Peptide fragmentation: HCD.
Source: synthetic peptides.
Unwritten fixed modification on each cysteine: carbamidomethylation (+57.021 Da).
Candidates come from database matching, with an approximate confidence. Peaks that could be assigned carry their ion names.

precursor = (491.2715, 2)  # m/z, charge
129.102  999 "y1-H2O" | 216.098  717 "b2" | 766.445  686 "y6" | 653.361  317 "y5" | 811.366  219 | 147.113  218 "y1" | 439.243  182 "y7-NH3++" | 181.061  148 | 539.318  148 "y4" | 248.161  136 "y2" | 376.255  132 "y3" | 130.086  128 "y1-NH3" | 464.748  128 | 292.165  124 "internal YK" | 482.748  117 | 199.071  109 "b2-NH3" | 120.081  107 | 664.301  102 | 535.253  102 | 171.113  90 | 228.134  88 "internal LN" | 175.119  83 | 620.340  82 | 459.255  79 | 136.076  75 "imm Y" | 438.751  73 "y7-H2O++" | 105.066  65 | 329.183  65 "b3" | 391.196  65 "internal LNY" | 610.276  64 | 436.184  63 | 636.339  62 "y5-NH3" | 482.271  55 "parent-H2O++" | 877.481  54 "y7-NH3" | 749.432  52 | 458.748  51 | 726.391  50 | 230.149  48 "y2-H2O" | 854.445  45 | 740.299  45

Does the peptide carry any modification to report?
No modification to report.

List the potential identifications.
SQLNYKTK
Estimated confidence: 0.99

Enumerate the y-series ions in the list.
y1, y2, y3, y4, y5 and y6.

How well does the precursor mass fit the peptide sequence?
A theoretical m/z of 491.2718 puts the error at -0.7 ppm.

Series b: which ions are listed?
b2 and b3.